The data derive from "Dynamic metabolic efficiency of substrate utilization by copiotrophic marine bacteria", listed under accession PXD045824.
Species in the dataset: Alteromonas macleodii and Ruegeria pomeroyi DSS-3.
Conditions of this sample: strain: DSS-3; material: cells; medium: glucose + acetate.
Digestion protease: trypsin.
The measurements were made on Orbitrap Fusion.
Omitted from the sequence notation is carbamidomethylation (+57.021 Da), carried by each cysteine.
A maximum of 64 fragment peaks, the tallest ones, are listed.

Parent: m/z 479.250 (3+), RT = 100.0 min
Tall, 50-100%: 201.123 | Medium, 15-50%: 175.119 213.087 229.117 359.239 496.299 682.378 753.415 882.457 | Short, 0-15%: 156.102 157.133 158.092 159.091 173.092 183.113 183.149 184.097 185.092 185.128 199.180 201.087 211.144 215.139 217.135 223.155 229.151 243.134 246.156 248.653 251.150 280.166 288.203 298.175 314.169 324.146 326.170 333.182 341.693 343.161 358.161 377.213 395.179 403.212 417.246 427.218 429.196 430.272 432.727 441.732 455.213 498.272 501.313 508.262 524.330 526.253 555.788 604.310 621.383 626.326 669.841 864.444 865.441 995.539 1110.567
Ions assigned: 175.119 -> y1 +R | 246.156 -> y2 +A | 359.239 -> y3 +I | 496.299 -> y4 +H | 248.653 -> y4²⁺ | 682.378 -> y5 +W | 341.693 -> y5²⁺ | 753.415 -> y6 +A | 377.213 -> y6²⁺ | 882.457 -> y7 +E | 441.732 -> y7²⁺ | 995.539 -> y8 +I | 498.272 -> y8²⁺ | 1110.567 -> y9 +D | 555.788 -> y9²⁺ | 604.310 -> y10²⁺ +P | 403.212 -> y10³⁺ | 229.117 -> b2 +DI | 326.170 -> b3 +P | 158.092 -> y1-NH3 | 333.182 -> y5-NH3²⁺ | 864.444 -> y7-H2O | 432.727 -> y7-H2O²⁺ | 201.123 -> a2 | 298.175 -> a3 | 157.133 -> int(IA-CO) | 173.092 -> int(EA-CO) | 183.149 -> int(IP-CO) | 185.092 -> int(PD-CO) | 185.128 -> int(IA) | 201.087 -> int(EA) | 211.144 -> int(IP) | 213.087 -> int(PD) | 215.139 -> int(IE-CO) | 223.155 -> int(HI-CO) | 243.134 -> int(IE) | 251.150 -> int(HI) | 314.169 -> int(IEA) | 324.146 -> int(WH) | 358.161 -> int(DIE) | 395.179 -> int(AWH) | 429.196 -> int(DIEA) | 455.213 -> int(PDIE) | 526.253 -> int(PDIEA) | 159.091 -> Imm-W
Ranking:
- DIPDIEAWHIAR (secure, 99%)
Calculated monoisotopic mass: 1434.7256 Da
Explained intensity: 87%
From protein: Nickel uptake substrate-specific transmembrane region (SPO2058, Q5LRR7)
Location: 110-121
Protein's organism: Ruegeria pomeroyi
Order taken from the database: D1-I2